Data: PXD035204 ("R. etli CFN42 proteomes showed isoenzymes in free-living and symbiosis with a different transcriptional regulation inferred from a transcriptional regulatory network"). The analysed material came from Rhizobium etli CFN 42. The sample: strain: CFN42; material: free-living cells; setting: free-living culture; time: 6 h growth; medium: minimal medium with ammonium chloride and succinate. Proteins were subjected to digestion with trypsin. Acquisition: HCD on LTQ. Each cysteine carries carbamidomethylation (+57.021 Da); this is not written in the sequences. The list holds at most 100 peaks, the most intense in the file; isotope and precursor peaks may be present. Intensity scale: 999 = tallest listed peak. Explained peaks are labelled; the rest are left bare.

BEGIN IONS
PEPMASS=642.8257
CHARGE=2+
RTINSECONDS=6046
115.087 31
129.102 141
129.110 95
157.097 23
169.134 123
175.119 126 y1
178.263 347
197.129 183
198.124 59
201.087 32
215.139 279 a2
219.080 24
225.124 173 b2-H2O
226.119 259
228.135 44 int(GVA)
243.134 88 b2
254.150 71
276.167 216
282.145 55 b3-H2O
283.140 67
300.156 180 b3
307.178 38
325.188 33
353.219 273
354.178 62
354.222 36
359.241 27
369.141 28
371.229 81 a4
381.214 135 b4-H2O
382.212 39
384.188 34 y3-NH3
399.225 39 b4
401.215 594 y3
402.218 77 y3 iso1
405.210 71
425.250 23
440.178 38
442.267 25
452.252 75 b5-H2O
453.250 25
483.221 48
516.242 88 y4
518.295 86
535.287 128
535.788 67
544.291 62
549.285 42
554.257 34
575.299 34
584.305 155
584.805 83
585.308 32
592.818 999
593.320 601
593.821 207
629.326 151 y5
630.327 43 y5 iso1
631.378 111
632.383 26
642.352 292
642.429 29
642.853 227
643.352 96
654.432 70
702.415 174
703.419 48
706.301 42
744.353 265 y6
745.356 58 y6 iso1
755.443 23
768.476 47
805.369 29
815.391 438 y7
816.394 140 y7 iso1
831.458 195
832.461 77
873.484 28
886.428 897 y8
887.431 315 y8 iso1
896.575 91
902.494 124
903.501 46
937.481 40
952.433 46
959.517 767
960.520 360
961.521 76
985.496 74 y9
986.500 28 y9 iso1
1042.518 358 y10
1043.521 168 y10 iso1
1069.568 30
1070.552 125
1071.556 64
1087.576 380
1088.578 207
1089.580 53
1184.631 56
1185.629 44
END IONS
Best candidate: ELGVAADIDPER
How sure: near certain
Formula: C54H89N15O21
Monoisotopic mass: 1283.6357 Da
Precursor mass error: +0.9 ppm
Share of listed intensity explained: 36%
Observed mass: 1283.637 Da
Likely also present: VPQGAEALLETR/2 at m/z 642.35, with b2 (197.129) | y2 (276.167) | b3 (325.188) | b4 (382.212) | y3 (405.210) | b5 (453.250) | y4 (518.295) | y5 (631.378) | y6 (702.415) | y7 (831.458) | y8 (902.494) | y9 (959.517) | y10 (1087.576) | y11 (1184.631)